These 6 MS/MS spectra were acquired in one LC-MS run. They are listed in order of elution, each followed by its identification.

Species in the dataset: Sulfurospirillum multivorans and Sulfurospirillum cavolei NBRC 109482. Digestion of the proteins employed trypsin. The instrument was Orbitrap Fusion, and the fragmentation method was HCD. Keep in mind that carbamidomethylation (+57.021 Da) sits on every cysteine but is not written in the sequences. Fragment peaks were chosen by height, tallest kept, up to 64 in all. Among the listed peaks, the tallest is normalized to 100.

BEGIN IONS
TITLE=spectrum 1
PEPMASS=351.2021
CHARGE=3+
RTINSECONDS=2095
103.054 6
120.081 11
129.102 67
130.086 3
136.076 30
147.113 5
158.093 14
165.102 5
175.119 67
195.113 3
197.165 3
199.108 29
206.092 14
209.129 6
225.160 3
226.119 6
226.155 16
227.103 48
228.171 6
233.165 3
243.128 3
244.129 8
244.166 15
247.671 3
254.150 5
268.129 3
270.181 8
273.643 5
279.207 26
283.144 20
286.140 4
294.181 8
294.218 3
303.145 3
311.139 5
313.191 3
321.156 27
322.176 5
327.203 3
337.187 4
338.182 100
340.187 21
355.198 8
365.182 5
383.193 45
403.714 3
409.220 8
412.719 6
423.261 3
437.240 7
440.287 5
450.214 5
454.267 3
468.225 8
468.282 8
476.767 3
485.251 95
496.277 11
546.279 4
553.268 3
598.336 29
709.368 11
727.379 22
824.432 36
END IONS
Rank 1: VKPELFYR
Estimated confidence: very high
Other possibilities: n/a
Modified residues: none
Chemical formula: C51H78N12O12
Error: -1.7 ppm
Measured neutral mass: 1050.584 Da
Fragment matches: 175.12 [y1 +R], 338.18 [y2 +Y], 485.25 [y3 +F], 243.13 [y3++], 598.34 [y4 +L], 727.38 [y5 +E], 824.43 [y6 +P], 412.72 [y6++], 476.77 [y7++ +K], 228.17 [b2 +VK], 454.27 [b4 +PE], 158.09 [y1-NH3], 321.16 [y2-NH3], 468.23 [y3-NH3], 709.37 [y5-H2O], 403.71 [y6-H2O++], 437.24 [b4-NH3], 199.11 [internal PE-CO], 226.16 [internal KP], 227.10 [internal PE], 283.14 [internal FY-CO], 311.14 [internal FY], 322.18 [internal PEL-H2O], 337.19 [internal KPE-H2O], 340.19 [internal PEL], 355.20 [internal KPE], 468.28 [internal KPEL], 553.27 [internal ELFY], 120.08 [imm(F)], 136.08 [imm(Y)]

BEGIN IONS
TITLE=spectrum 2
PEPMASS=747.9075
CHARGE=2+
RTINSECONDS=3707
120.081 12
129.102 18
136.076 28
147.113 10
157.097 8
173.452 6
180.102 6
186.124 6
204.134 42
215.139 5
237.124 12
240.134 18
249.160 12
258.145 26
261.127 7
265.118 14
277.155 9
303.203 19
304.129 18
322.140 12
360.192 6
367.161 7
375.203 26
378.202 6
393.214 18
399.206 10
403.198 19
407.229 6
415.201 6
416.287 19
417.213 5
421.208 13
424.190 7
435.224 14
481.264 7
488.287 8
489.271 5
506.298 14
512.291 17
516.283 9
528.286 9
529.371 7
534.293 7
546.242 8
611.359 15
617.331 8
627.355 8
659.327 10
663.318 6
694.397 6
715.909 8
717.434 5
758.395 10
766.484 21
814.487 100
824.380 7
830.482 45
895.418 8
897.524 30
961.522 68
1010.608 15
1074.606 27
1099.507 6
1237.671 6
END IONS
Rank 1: VGTYIM[+15.9949]PGMILVGK
Estimated confidence: high
Other possibilities: n/a
Modified residues: oxidation on M6
Chemical formula: C68H115N15O18S2
Error: +1.2 ppm
Measured neutral mass: 1493.800 Da
Fragment matches: 147.11 [y1 +K], 204.13 [y2 +G], 303.20 [y3 +V], 416.29 [y4 +L], 529.37 [y5 +I], 717.43 [y7 +GM], 814.49 [y8 +P], 961.52 [y9 +M[+15.9949]], 481.26 [y9++], 1074.61 [y10 +I], 1237.67 [y11 +Y], 157.10 [b2 +VG], 258.15 [b3 +T], 421.21 [b4 +Y], 534.29 [b5 +I], 186.12 [y2-H2O], 897.52 [y9-CH4SO], 1010.61 [y10-CH4SO], 240.13 [b3-H2O], 403.20 [b4-H2O], 516.28 [b5-H2O], 617.33 [b6-CH4SO], 663.32 [b6-H2O], 129.10 [a2], 393.21 [a4], 506.30 [a5], 715.91 [precursor-CH4SO++], 237.12 [internal TY-CO], 249.16 [internal YI-CO], 261.13 [internal IM[+15.9949]], 265.12 [internal TY], 277.16 [internal YI], 304.13 [internal GTY-H2O], 322.14 [internal GTY], 360.19 [internal TYI-H2O], 378.20 [internal TYI], 399.21 [internal PGMI], 415.20 [internal IM[+15.9949]PG], 424.19 [internal YIM[+15.9949]], 435.22 [internal GTYI], 512.29 [internal PGMIL], 611.36 [internal PGMILV], 136.08 [imm(Y)]

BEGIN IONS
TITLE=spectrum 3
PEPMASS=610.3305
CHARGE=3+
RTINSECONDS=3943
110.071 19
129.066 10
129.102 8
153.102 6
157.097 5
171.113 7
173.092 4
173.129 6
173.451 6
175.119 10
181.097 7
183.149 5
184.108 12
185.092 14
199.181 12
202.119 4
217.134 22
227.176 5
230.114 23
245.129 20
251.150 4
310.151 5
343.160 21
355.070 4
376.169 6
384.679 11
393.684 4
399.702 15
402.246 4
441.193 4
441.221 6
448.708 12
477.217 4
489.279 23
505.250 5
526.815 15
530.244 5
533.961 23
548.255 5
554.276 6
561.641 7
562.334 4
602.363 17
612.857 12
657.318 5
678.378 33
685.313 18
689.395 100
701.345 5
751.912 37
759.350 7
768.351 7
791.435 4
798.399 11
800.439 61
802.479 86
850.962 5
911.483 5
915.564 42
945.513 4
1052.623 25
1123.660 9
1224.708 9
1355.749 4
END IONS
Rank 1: GATPFMTAHLISLSNIR
Estimated confidence: very high
Other possibilities: n/a
Modified residues: none
Chemical formula: C81H133N23O23S
Error: +1.7 ppm
Measured neutral mass: 1827.970 Da
Fragment matches: 175.12 [y1 +R], 402.25 [y3 +NI], 489.28 [y4 +S], 602.36 [y5 +L], 689.40 [y6 +S], 802.48 [y7 +I], 915.56 [y8 +L], 1052.62 [y9 +H], 526.82 [y9++], 1123.66 [y10 +A], 562.33 [y10++], 1224.71 [y11 +T], 612.86 [y11++], 1355.75 [y12 +M], 678.38 [y12++], 751.91 [y13++ +F], 800.44 [y14++ +P], 533.96 [y14+++], 850.96 [y15++ +T], 129.07 [b2 +GA], 230.11 [b3 +T], 791.44 [y14-H2O++], 759.35 [b8-H2O], 448.71 [b9-H2O++], 505.25 [b10-H2O++], 202.12 [a3], 173.09 [internal AT], 199.18 [internal LI-CO], 217.13 [internal PF-CO], 227.18 [internal LI], 245.13 [internal PF], 251.15 [internal HL], 310.15 [internal TAH], 376.17 [internal PFM], 441.19 [internal MTAH], 477.22 [internal TPFM], 548.26 [internal PFMTA], 685.31 [internal PFMTAH], 110.07 [imm(H)]

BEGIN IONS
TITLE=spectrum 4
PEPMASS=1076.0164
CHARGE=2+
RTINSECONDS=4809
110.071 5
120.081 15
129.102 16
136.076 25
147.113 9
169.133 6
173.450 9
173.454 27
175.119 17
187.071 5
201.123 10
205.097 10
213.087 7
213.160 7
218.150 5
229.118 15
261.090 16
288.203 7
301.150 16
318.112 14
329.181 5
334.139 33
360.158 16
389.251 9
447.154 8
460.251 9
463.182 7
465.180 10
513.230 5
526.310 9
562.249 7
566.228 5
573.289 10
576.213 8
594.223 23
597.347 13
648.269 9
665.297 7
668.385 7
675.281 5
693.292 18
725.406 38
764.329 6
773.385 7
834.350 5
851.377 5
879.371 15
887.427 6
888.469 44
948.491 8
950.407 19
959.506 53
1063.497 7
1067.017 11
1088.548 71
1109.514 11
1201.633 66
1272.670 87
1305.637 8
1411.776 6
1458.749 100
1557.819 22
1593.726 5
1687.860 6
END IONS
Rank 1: FGEMEVWALEAYGAAHTLR
Estimated confidence: very high
Other possibilities: n/a
Modified residues: none
Chemical formula: C98H143N25O28S
Error: -3.4 ppm
Measured neutral mass: 2150.018 Da
Fragment matches: 175.12 [y1 +R], 288.20 [y2 +L], 389.25 [y3 +T], 526.31 [y4 +H], 597.35 [y5 +A], 668.39 [y6 +A], 725.41 [y7 +G], 888.47 [y8 +Y], 959.51 [y9 +A], 1088.55 [y10 +E], 1201.63 [y11 +L], 1272.67 [y12 +A], 1458.75 [y13 +W], 1557.82 [y14 +V], 205.10 [b2 +FG], 334.14 [b3 +E], 465.18 [b4 +M], 594.22 [b5 +E], 693.29 [b6 +V], 879.37 [b7 +W], 950.41 [b8 +A], 1063.50 [b9 +L], 576.21 [b5-H2O], 675.28 [b6-H2O], 566.23 [a5], 665.30 [a6], 851.38 [a7], 1067.02 [precursor-H2O++], 187.07 [internal GE], 201.12 [internal EV-CO], 229.12 [internal EV], 261.09 [internal EM], 318.11 [internal GEM], 360.16 [internal MEV], 447.15 [internal GEME], 110.07 [imm(H)], 120.08 [imm(F)], 136.08 [imm(Y)]

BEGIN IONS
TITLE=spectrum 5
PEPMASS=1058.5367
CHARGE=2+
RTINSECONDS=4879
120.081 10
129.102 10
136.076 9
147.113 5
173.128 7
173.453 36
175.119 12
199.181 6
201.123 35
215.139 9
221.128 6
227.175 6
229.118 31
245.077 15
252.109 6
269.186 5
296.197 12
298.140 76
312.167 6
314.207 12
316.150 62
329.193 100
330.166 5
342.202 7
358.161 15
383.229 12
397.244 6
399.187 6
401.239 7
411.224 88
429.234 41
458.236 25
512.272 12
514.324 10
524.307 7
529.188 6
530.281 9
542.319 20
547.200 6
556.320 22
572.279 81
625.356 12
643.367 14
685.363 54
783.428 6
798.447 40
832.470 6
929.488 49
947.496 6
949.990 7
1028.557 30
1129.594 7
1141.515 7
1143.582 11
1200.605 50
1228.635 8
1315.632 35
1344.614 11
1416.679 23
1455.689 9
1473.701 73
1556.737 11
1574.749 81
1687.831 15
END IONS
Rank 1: DLSLLTGTDGDVMLINEPGR
Estimated confidence: very high
Other possibilities: n/a
Modified residues: none
Chemical formula: C89H150N24O33S
Error: +3.3 ppm
Measured neutral mass: 2115.059 Da
Fragment matches: 175.12 [y1 +R], 329.19 [y3 +PG], 458.24 [y4 +E], 572.28 [y5 +N], 685.36 [y6 +I], 798.45 [y7 +L], 929.49 [y8 +M], 1028.56 [y9 +V], 1143.58 [y10 +D], 1200.61 [y11 +G], 1315.63 [y12 +D], 1416.68 [y13 +T], 1473.70 [y14 +G], 1574.75 [y15 +T], 1687.83 [y16 +L], 229.12 [b2 +DL], 316.15 [b3 +S], 429.23 [b4 +L], 542.32 [b5 +L], 643.37 [b6 +T], 312.17 [y3-NH3], 1455.69 [y14-H2O], 1556.74 [y15-H2O], 298.14 [b3-H2O], 411.22 [b4-H2O], 524.31 [b5-H2O], 625.36 [b6-H2O], 783.43 [b8-H2O], 201.12 [a2], 401.24 [a4], 514.32 [a5], 199.18 [internal LL-CO], 215.14 [internal LT], 227.18 [internal LL], 296.20 [internal LSL-H2O], 314.21 [internal LSL]

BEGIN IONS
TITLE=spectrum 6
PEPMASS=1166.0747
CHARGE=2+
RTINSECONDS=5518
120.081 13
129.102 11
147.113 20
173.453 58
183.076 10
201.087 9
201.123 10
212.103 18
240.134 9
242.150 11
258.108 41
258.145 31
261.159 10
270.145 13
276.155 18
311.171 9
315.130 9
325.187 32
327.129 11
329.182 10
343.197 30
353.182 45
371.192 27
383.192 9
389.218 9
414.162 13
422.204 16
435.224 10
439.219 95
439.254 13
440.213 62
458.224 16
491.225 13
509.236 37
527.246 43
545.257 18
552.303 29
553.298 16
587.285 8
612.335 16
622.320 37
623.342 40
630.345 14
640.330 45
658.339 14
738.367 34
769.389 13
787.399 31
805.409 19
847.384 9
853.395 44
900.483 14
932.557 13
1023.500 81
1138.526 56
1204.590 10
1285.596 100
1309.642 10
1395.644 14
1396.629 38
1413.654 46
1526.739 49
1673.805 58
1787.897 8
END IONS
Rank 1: EAGLSSIFLQFDGIDDAIYEK
Estimated confidence: very high
Other possibilities: n/a
Modified residues: none
Chemical formula: C106H159N23O36
Error: +1.3 ppm
Measured neutral mass: 2330.135 Da
Fragment matches: 147.11 [y1 +K], 276.16 [y2 +E], 439.22 [y3 +Y], 552.30 [y4 +I], 623.34 [y5 +A], 738.37 [y6 +D], 853.40 [y7 +D], 1023.50 [y9 +GI], 1138.53 [y10 +D], 1285.60 [y11 +F], 1413.65 [y12 +Q], 1526.74 [y13 +L], 1673.81 [y14 +F], 201.09 [b2 +EA], 258.11 [b3 +G], 371.19 [b4 +L], 458.22 [b5 +S], 545.26 [b6 +S], 658.34 [b7 +I], 805.41 [b8 +F], 129.10 [y1-H2O], 258.15 [y2-H2O], 1395.64 [y12-H2O], 1396.63 [y12-NH3], 183.08 [b2-H2O], 353.18 [b4-H2O], 440.21 [b5-H2O], 527.25 [b6-H2O], 640.33 [b7-H2O], 787.40 [b8-H2O], 900.48 [b9-H2O], 343.20 [a4], 630.35 [a7], 201.12 [internal LS], 242.15 [internal LQ], 261.16 [internal IF], 329.18 [internal AGLS], 389.22 [internal FLQ], 435.22 [internal SSIF], 120.08 [imm(F)]